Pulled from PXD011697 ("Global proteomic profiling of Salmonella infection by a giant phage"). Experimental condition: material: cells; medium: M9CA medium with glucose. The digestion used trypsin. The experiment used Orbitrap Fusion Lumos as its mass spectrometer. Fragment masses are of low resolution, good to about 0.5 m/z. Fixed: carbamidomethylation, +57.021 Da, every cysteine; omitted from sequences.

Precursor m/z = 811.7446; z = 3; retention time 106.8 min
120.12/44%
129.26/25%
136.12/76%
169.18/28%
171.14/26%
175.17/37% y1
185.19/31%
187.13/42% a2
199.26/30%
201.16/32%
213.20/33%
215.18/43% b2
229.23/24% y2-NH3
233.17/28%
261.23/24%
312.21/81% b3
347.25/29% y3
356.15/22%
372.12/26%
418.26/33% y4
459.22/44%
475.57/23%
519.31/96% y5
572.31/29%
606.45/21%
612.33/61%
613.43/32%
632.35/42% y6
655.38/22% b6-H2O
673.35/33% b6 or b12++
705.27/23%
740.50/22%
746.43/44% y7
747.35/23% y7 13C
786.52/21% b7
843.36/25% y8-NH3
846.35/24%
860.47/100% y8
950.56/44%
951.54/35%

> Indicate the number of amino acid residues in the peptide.
22 amino acid residues.

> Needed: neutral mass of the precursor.
By the relation M = (m/z − 1.00728) × 3, M is 2432.212 Da.

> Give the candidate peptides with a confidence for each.
LTPDVM[Oxidation]LTSIEEDINNLTATAR, probability 0.99